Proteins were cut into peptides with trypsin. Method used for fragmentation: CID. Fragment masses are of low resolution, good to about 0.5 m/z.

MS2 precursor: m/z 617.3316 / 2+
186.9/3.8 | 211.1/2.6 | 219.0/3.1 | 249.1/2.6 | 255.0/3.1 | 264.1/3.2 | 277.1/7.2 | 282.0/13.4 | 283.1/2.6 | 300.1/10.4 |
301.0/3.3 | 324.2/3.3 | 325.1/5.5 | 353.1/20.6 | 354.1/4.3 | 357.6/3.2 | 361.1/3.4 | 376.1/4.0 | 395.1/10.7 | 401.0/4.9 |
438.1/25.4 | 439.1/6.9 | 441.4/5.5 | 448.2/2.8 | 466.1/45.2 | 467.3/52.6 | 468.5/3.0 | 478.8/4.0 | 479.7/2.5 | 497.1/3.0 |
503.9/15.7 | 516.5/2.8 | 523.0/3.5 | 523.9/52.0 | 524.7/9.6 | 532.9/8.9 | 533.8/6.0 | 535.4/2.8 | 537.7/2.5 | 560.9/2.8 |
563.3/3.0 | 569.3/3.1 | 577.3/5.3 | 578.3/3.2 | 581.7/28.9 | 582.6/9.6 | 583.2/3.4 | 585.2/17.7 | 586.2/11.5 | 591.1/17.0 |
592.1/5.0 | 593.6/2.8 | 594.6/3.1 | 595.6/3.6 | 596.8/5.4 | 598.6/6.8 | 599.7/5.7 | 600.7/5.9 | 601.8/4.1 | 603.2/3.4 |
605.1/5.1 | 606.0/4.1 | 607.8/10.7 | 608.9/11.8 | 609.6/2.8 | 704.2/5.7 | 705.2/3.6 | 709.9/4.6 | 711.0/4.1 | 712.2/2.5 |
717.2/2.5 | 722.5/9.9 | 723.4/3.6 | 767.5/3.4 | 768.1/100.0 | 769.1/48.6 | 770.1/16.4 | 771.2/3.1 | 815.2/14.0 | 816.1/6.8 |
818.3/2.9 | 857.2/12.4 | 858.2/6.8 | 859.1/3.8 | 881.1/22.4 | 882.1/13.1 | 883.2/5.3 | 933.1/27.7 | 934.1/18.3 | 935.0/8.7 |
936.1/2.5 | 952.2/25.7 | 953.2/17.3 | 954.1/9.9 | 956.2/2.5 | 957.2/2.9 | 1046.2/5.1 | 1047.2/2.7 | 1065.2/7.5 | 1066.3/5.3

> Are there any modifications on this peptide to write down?
Yes. Modification list: oxidation on M7.

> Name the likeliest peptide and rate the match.
#1 APIALPM[Oxidation]ETFK (confidence 99%)

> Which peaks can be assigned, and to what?
282.0: b3, 325.1: a4, 353.1: b4, 354.1: b4 M+1, 395.1: y3, 438.1: a5, 448.2: b5-18, 466.1: b5, 523.9: y4, 524.7: y4 M+1, 563.3: b6, 581.7: y10^2, 768.1: y6, 769.1: y6 M+1, 881.1: y7, 882.1: y7 M+1, 952.2: y8, 953.2: y8 M+1

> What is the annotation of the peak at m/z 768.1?
The ion observed at m/z 768.1 is y6. It represents the last 6 residues (PMETFK), charge 1+.

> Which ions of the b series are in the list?
b3, b4, b5 and b6.

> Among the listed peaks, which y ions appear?
y3, y4, y6, y7, y8 and y10.

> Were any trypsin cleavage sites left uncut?
No missed sites.